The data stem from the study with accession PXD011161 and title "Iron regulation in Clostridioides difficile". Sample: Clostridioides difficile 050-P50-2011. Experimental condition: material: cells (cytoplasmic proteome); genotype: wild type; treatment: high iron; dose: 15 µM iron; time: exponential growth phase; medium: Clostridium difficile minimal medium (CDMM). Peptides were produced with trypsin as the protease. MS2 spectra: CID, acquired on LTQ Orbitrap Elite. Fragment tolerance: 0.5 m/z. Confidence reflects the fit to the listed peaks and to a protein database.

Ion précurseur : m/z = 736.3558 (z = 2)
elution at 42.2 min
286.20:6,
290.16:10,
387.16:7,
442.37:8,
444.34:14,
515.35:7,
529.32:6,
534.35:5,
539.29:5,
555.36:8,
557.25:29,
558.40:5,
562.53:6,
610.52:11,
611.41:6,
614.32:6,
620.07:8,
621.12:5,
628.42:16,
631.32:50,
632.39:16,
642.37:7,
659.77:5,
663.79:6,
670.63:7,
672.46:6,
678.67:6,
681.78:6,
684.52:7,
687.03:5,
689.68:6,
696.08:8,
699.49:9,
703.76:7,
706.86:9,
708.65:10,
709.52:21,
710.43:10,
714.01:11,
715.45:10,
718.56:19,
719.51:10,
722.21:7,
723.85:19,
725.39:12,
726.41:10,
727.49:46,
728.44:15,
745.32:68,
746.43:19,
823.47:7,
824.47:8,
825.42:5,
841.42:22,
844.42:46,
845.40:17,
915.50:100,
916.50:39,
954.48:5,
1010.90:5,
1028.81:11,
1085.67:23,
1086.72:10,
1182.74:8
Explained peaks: 290.16 is y2, 534.35 is y4, 631.32 is y5, 745.32 is y6, 844.42 is y7, 915.50 is y8, 1028.81 is y9, 1085.67 is y10, 286.20 is b3, 444.34 is b5, 557.25 is b6, 628.42 is b7, 841.42 is b9, 1182.74 is b12, 614.32 is y5-NH3, 539.29 is b6-H2O, 610.52 is b7-H2O, 709.52 is b8-H2O, 823.47 is b9-H2O, 824.47 is b9-NH3, 529.32 is a6, 699.49 is a8, 558.40 is b6 M+1, 611.41 is b7-H2O M+1, 632.39 is y5 M+1, 710.43 is b8-H2O M+1, 746.43 is y6 M+1, 825.42 is b9-NH3 M+1, 845.40 is y7 M+1, 916.50 is y8 M+1, 1086.72 is y10 M+1
Possible sequences:
  IGDTGIAVNPEDDR: 99%
Error: +1.4 ppm; Matched intensity: 66%; Bonds covered: 9 of 13; Precursor neutral mass: 1470.697 Da; Peptide ends: one end was not made by the enzyme